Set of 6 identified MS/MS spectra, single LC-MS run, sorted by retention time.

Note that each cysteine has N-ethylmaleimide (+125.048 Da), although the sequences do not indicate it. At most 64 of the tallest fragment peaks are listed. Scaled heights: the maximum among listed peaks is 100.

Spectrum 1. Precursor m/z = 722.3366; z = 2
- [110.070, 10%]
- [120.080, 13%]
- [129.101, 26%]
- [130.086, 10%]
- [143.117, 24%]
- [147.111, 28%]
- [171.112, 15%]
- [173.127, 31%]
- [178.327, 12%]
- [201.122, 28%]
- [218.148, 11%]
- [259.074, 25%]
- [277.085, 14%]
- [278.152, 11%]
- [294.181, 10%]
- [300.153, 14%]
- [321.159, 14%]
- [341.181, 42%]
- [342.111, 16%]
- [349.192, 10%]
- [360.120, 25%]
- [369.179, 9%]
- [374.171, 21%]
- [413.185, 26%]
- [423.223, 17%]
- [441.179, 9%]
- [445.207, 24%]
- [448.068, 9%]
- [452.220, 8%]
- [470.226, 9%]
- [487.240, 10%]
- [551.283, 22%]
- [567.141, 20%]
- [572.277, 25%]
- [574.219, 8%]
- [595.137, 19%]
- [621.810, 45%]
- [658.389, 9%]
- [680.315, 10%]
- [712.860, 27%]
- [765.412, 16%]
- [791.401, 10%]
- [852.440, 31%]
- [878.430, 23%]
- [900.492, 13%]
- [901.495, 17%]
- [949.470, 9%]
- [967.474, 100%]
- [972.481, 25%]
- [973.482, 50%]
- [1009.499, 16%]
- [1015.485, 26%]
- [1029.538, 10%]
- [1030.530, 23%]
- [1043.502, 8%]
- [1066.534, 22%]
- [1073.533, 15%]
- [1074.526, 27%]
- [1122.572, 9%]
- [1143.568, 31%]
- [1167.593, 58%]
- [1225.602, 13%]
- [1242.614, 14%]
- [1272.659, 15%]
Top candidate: EM[Oxidation]TVDSTLQFEK
Posterior probability: 98%
Molecular formula: C61H98N14O24S
Explained intensity: 33%
Bond coverage: 8 of 11
Annotation:
- [110.070, 10%] (?)
- [120.080, 13%] (F immonium)
- [129.101, 26%] (y1-H2O+)
- [130.086, 10%] (y1-NH3+)
- [143.117, 24%] (?)
- [147.111, 28%] (y1+)
- [171.112, 15%] (?)
- [173.127, 31%] (?)
- [178.327, 12%] (?)
- [201.122, 28%] (?)
- [218.148, 11%] (?)
- [259.074, 25%] (b2-H2O+)
- [277.085, 14%] (b2+)
- [278.152, 11%] (?)
- [294.181, 10%] (?)
- [300.153, 14%] (?)
- [321.159, 14%] (?)
- [341.181, 42%] (?)
- [342.111, 16%] (?)
- [349.192, 10%] (?)
- [360.120, 25%] (b3-H2O+)
- [369.179, 9%] (?)
- [374.171, 21%] (?)
- [413.185, 26%] (?)
- [423.223, 17%] (y3+)
- [441.179, 9%] (?)
- [445.207, 24%] (?)
- [448.068, 9%] (?)
- [452.220, 8%] (?)
- [470.226, 9%] (?)
- [487.240, 10%] (?)
- [551.283, 22%] (y4+)
- [567.141, 20%] (?)
- [572.277, 25%] (?)
- [574.219, 8%] (b5-H2O+)
- [595.137, 19%] (?)
- [621.810, 45%] (?)
- [658.389, 9%] (?)
- [680.315, 10%] (?)
- [712.860, 27%] (?)
- [765.412, 16%] (y6+)
- [791.401, 10%] (?)
- [852.440, 31%] (y7+)
- [878.430, 23%] (?)
- [900.492, 13%] (?)
- [901.495, 17%] (?)
- [949.470, 9%] (y8-H2O+)
- [967.474, 100%] (y8+)
- [972.481, 25%] (?)
- [973.482, 50%] (?)
- [1009.499, 16%] (?)
- [1015.485, 26%] (?)
- [1029.538, 10%] (?)
- [1030.530, 23%] (?)
- [1043.502, 8%] (?)
- [1066.534, 22%] (y9+)
- [1073.533, 15%] (?)
- [1074.526, 27%] (?)
- [1122.572, 9%] (?)
- [1143.568, 31%] (?)
- [1167.593, 58%] (y10+)
- [1225.602, 13%] (?)
- [1242.614, 14%] (?)
- [1272.659, 15%] (?)

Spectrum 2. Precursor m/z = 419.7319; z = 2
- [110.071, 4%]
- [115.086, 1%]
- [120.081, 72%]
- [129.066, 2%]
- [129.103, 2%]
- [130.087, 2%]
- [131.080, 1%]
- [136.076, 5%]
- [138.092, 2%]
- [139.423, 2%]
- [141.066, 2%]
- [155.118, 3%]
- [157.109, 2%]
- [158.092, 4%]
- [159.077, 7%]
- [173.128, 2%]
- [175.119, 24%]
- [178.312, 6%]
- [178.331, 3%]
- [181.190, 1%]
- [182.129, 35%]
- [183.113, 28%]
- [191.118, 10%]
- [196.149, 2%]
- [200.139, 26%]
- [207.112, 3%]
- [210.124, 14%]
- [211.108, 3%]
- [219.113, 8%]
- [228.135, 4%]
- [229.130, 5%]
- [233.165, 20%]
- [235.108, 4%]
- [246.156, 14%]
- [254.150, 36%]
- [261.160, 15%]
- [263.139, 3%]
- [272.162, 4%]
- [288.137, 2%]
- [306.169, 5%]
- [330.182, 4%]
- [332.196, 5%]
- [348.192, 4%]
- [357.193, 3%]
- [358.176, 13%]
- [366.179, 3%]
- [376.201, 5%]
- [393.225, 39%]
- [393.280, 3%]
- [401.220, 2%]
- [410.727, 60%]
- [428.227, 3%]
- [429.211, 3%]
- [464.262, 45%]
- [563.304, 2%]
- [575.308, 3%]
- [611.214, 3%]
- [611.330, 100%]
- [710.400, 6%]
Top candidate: QVFAFAR
Posterior probability: 99%
Molecular formula: C40H59N11O9
Explained intensity: 68%
Bond coverage: 6 of 6
Annotation:
- [110.071, 4%] (?)
- [115.086, 1%] (?)
- [120.081, 72%] (F immonium)
- [129.066, 2%] (?)
- [129.103, 2%] (?)
- [130.087, 2%] (?)
- [131.080, 1%] (?)
- [136.076, 5%] (?)
- [138.092, 2%] (?)
- [139.423, 2%] (?)
- [141.066, 2%] (?)
- [155.118, 3%] (?)
- [157.109, 2%] (y1-H2O+)
- [158.092, 4%] (y1-NH3+)
- [159.077, 7%] (?)
- [173.128, 2%] (?)
- [175.119, 24%] (y1+)
- [178.312, 6%] (?)
- [178.331, 3%] (?)
- [181.190, 1%] (?)
- [182.129, 35%] (?)
- [183.113, 28%] (?)
- [191.118, 10%] (int(FA-CO))
- [196.149, 2%] (?)
- [200.139, 26%] (a2+)
- [207.112, 3%] (?)
- [210.124, 14%] (b2-H2O+)
- [211.108, 3%] (b2-NH3+)
- [219.113, 8%] (int(FA))
- [228.135, 4%] (b2+)
- [229.130, 5%] (y2-NH3+)
- [233.165, 20%] (?)
- [235.108, 4%] (?)
- [246.156, 14%] (y2+)
- [254.150, 36%] (?)
- [261.160, 15%] (?)
- [263.139, 3%] (?)
- [272.162, 4%] (?)
- [288.137, 2%] (?)
- [306.169, 5%] (y5++)
- [330.182, 4%] (?)
- [332.196, 5%] (?)
- [348.192, 4%] (?)
- [357.193, 3%] (b3-H2O+)
- [358.176, 13%] (b3-NH3+)
- [366.179, 3%] (int(FAF))
- [376.201, 5%] (y3-NH3+)
- [393.225, 39%] (y3+)
- [393.280, 3%] (?)
- [401.220, 2%] (?)
- [410.727, 60%] (parent-H2O++)
- [428.227, 3%] (b4-H2O+)
- [429.211, 3%] (b4-NH3+)
- [464.262, 45%] (y4+)
- [563.304, 2%] (?)
- [575.308, 3%] (?)
- [611.214, 3%] (?)
- [611.330, 100%] (y5+)
- [710.400, 6%] (y6+)

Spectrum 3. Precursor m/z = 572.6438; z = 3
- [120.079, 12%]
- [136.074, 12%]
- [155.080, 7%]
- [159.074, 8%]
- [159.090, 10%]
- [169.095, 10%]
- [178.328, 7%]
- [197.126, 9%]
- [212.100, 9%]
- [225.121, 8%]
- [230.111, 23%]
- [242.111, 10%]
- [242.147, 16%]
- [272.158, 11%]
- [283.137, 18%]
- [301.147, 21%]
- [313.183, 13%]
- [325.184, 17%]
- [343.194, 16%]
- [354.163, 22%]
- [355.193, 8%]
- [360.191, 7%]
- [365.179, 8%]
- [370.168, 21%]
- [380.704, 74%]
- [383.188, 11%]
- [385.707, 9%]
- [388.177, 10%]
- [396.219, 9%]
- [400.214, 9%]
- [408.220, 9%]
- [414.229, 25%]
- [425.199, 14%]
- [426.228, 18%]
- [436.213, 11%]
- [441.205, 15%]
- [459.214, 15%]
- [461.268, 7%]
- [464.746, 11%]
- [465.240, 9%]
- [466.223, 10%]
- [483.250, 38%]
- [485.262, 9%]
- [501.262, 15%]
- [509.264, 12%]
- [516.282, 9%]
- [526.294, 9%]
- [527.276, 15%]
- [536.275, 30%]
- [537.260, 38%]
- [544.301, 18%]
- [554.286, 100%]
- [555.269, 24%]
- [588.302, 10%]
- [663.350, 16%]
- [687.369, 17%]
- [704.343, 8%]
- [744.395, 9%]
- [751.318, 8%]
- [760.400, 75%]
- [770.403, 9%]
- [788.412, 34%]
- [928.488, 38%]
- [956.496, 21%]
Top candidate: SRGSISVTPAPGGGGLFR
Posterior probability: 90%
Molecular formula: C74H122N24O23
Explained intensity: 33%
Bond coverage: 5 of 17
Protein: BY PROTMAP: gi|647401223|emb|CDR47307.1| RHTO0S14e02014g1_1 [Rhodosporidium toruloides] (FGENESH: predicted gene_2.583, A0A0K3C9H4)
Species: Rhodotorula toruloides
Annotation:
- [120.079, 12%] (F immonium)
- [136.074, 12%] (?)
- [155.080, 7%] (?)
- [159.074, 8%] (?)
- [159.090, 10%] (?)
- [169.095, 10%] (?)
- [178.328, 7%] (?)
- [197.126, 9%] (?)
- [212.100, 9%] (int(PGG))
- [225.121, 8%] (?)
- [230.111, 23%] (?)
- [242.111, 10%] (?)
- [242.147, 16%] (?)
- [272.158, 11%] (?)
- [283.137, 18%] (int(APGG))
- [301.147, 21%] (?)
- [313.183, 13%] (?)
- [325.184, 17%] (?)
- [343.194, 16%] (?)
- [354.163, 22%] (?)
- [355.193, 8%] (?)
- [360.191, 7%] (?)
- [365.179, 8%] (?)
- [370.168, 21%] (?)
- [380.704, 74%] (y8++)
- [383.188, 11%] (?)
- [385.707, 9%] (b8-H2O++)
- [388.177, 10%] (?)
- [396.219, 9%] (?)
- [400.214, 9%] (?)
- [408.220, 9%] (?)
- [414.229, 25%] (?)
- [425.199, 14%] (?)
- [426.228, 18%] (?)
- [436.213, 11%] (?)
- [441.205, 15%] (?)
- [459.214, 15%] (?)
- [461.268, 7%] (?)
- [464.746, 11%] (y10++)
- [465.240, 9%] (?)
- [466.223, 10%] (?)
- [483.250, 38%] (?)
- [485.262, 9%] (?)
- [501.262, 15%] (?)
- [509.264, 12%] (?)
- [516.282, 9%] (?)
- [526.294, 9%] (?)
- [527.276, 15%] (b11++)
- [536.275, 30%] (?)
- [537.260, 38%] (?)
- [544.301, 18%] (?)
- [554.286, 100%] (?)
- [555.269, 24%] (?)
- [588.302, 10%] (b6+)
- [663.350, 16%] (y7+)
- [687.369, 17%] (b7+)
- [704.343, 8%] (?)
- [744.395, 9%] (?)
- [751.318, 8%] (?)
- [760.400, 75%] (y8+)
- [770.403, 9%] (b8-H2O+)
- [788.412, 34%] (b8+)
- [928.488, 38%] (y10+)
- [956.496, 21%] (b10+)

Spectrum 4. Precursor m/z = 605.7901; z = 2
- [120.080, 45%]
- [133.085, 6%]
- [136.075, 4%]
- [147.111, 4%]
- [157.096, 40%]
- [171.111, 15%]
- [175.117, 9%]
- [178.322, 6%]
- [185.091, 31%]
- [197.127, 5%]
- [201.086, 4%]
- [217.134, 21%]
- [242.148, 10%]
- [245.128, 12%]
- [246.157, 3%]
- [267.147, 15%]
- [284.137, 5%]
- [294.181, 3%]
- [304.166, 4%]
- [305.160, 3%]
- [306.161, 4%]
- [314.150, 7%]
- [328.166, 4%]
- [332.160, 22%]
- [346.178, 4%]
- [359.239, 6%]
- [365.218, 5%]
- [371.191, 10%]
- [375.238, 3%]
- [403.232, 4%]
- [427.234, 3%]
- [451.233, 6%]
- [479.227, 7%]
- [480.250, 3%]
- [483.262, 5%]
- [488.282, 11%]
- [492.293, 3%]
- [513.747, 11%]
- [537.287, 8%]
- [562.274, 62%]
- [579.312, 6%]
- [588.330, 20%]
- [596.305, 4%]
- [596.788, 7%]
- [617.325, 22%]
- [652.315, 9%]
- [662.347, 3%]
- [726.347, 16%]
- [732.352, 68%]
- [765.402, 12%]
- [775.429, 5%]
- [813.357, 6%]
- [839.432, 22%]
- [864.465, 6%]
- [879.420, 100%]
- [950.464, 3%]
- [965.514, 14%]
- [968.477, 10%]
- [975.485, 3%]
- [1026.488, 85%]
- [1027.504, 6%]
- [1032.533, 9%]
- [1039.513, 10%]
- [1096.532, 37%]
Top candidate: SPFFDEELAR
Posterior probability: 99%
Molecular formula: C55H79N13O18
Explained intensity: 63%
Bond coverage: 9 of 9
Annotation:
- [120.080, 45%] (F immonium)
- [133.085, 6%] (?)
- [136.075, 4%] (?)
- [147.111, 4%] (?)
- [157.096, 40%] (a2+)
- [171.111, 15%] (?)
- [175.117, 9%] (y1+)
- [178.322, 6%] (?)
- [185.091, 31%] (b2+)
- [197.127, 5%] (?)
- [201.086, 4%] (?)
- [217.134, 21%] (int(PF-CO))
- [242.148, 10%] (?)
- [245.128, 12%] (int(PF))
- [246.157, 3%] (y2+)
- [267.147, 15%] (?)
- [284.137, 5%] (?)
- [294.181, 3%] (?)
- [304.166, 4%] (a3+)
- [305.160, 3%] (?)
- [306.161, 4%] (?)
- [314.150, 7%] (b3-H2O+)
- [328.166, 4%] (?)
- [332.160, 22%] (b3+)
- [346.178, 4%] (?)
- [359.239, 6%] (y3+)
- [365.218, 5%] (?)
- [371.191, 10%] (?)
- [375.238, 3%] (?)
- [403.232, 4%] (?)
- [427.234, 3%] (?)
- [451.233, 6%] (a4+)
- [479.227, 7%] (b4+)
- [480.250, 3%] (?)
- [483.262, 5%] (?)
- [488.282, 11%] (y4+)
- [492.293, 3%] (?)
- [513.747, 11%] (y8++)
- [537.287, 8%] (?)
- [562.274, 62%] (y9++)
- [579.312, 6%] (?)
- [588.330, 20%] (?)
- [596.305, 4%] (?)
- [596.788, 7%] (parent-H2O++)
- [617.325, 22%] (y5+)
- [652.315, 9%] (?)
- [662.347, 3%] (?)
- [726.347, 16%] (?)
- [732.352, 68%] (y6+)
- [765.402, 12%] (?)
- [775.429, 5%] (?)
- [813.357, 6%] (?)
- [839.432, 22%] (?)
- [864.465, 6%] (?)
- [879.420, 100%] (y7+)
- [950.464, 3%] (?)
- [965.514, 14%] (?)
- [968.477, 10%] (?)
- [975.485, 3%] (?)
- [1026.488, 85%] (y8+)
- [1027.504, 6%] (?)
- [1032.533, 9%] (?)
- [1039.513, 10%] (?)
- [1096.532, 37%] (?)

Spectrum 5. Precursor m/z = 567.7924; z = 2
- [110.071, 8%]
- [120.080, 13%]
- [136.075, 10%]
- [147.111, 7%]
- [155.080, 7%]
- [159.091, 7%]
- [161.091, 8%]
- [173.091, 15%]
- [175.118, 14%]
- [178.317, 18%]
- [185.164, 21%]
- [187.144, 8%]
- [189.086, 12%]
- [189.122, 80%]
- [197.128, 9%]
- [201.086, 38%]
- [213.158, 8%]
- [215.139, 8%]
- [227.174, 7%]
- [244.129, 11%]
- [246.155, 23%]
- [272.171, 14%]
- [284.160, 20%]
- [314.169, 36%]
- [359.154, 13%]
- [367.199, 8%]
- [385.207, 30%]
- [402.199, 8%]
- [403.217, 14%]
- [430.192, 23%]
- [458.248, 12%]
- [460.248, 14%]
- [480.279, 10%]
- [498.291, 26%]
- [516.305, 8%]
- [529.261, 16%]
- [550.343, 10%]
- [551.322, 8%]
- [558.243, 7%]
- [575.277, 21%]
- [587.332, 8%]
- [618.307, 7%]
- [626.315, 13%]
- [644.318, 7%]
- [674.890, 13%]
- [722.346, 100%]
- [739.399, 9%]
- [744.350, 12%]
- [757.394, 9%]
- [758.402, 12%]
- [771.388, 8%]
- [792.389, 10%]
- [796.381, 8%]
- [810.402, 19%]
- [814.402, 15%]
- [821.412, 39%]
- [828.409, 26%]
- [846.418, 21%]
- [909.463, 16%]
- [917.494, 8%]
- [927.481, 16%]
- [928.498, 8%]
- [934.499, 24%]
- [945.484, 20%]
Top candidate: AELVFDVDAR
Posterior probability: 99%
Molecular formula: C50H79N13O17
Explained intensity: 33%
Bond coverage: 7 of 9
Protein: Nrap protein-domain containing protein (FGENESH: predicted gene_2.164, A0A0K3C608)
Species: Rhodotorula toruloides
Annotation:
- [110.071, 8%] (?)
- [120.080, 13%] (F immonium)
- [136.075, 10%] (?)
- [147.111, 7%] (?)
- [155.080, 7%] (?)
- [159.091, 7%] (?)
- [161.091, 8%] (?)
- [173.091, 15%] (a2+)
- [175.118, 14%] (y1+)
- [178.317, 18%] (?)
- [185.164, 21%] (?)
- [187.144, 8%] (?)
- [189.086, 12%] (?)
- [189.122, 80%] (?)
- [197.128, 9%] (?)
- [201.086, 38%] (b2+)
- [213.158, 8%] (?)
- [215.139, 8%] (?)
- [227.174, 7%] (?)
- [244.129, 11%] (?)
- [246.155, 23%] (y2+)
- [272.171, 14%] (?)
- [284.160, 20%] (?)
- [314.169, 36%] (b3+)
- [359.154, 13%] (?)
- [367.199, 8%] (?)
- [385.207, 30%] (?)
- [402.199, 8%] (y7-H2O++)
- [403.217, 14%] (?)
- [430.192, 23%] (?)
- [458.248, 12%] (?)
- [460.248, 14%] (y4+)
- [480.279, 10%] (?)
- [498.291, 26%] (?)
- [516.305, 8%] (?)
- [529.261, 16%] (?)
- [550.343, 10%] (?)
- [551.322, 8%] (?)
- [558.243, 7%] (y5-NH3+)
- [575.277, 21%] (y5+)
- [587.332, 8%] (?)
- [618.307, 7%] (?)
- [626.315, 13%] (?)
- [644.318, 7%] (?)
- [674.890, 13%] (?)
- [722.346, 100%] (y6+)
- [739.399, 9%] (?)
- [744.350, 12%] (?)
- [757.394, 9%] (?)
- [758.402, 12%] (?)
- [771.388, 8%] (?)
- [792.389, 10%] (?)
- [796.381, 8%] (?)
- [810.402, 19%] (?)
- [814.402, 15%] (?)
- [821.412, 39%] (y7+)
- [828.409, 26%] (?)
- [846.418, 21%] (?)
- [909.463, 16%] (?)
- [917.494, 8%] (?)
- [927.481, 16%] (?)
- [928.498, 8%] (?)
- [934.499, 24%] (y8+)
- [945.484, 20%] (?)
Probable second peptide in the scan: STITIADSGVVA (2+, m/z 567.31): b2+ at 189.086, y2+ at 189.122, b4+ at 403.217, b5+ at 516.305, y7+ at 618.307, b9+ at 846.418, b10+ at 945.484

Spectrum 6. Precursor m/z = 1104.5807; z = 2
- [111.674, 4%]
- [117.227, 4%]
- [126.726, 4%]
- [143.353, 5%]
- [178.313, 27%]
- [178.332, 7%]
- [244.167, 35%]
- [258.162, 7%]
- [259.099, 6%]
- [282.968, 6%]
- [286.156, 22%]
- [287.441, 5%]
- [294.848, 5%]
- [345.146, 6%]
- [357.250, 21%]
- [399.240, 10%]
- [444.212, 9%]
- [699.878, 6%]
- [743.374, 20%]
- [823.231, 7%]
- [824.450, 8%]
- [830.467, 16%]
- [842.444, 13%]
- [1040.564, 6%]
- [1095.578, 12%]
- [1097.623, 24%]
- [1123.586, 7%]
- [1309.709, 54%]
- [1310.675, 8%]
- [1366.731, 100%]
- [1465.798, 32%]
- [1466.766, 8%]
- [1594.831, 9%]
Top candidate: VWLSQEVGPDGPLGESTVLPK
Posterior probability: 99%
Molecular formula: C100H158N24O32
Explained intensity: 75%
Bond coverage: 10 of 20
Protein: FGENESH: predicted gene_1.738 protein (FGENESH: predicted gene_1.738, A0A0K3C8E4)
Species: Rhodotorula toruloides
Annotation:
- [111.674, 4%] (?)
- [117.227, 4%] (?)
- [126.726, 4%] (?)
- [143.353, 5%] (?)
- [178.313, 27%] (?)
- [178.332, 7%] (?)
- [244.167, 35%] (y2+)
- [258.162, 7%] (a2+)
- [259.099, 6%] (?)
- [282.968, 6%] (?)
- [286.156, 22%] (b2+)
- [287.441, 5%] (?)
- [294.848, 5%] (?)
- [345.146, 6%] (?)
- [357.250, 21%] (y3+)
- [399.240, 10%] (b3+)
- [444.212, 9%] (int(SQEV))
- [699.878, 6%] (?)
- [743.374, 20%] (b6+)
- [823.231, 7%] (?)
- [824.450, 8%] (?)
- [830.467, 16%] (y8+)
- [842.444, 13%] (b7+)
- [1040.564, 6%] (?)
- [1095.578, 12%] (parent-H2O++)
- [1097.623, 24%] (y11+)
- [1123.586, 7%] (?)
- [1309.709, 54%] (y13+)
- [1310.675, 8%] (?)
- [1366.731, 100%] (y14+)
- [1465.798, 32%] (y15+)
- [1466.766, 8%] (?)
- [1594.831, 9%] (y16+)

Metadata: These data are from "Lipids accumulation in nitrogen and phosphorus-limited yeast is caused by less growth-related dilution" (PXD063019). Organisms in this study: Yarrowia lipolytica and Rhodotorula toruloides. Experimental condition: strain: IFO0880; material: cells; method: label-free data-dependent acquisition, Orbitrap Fusion Lumos. Digest: trypsin. Fragmentation method: HCD.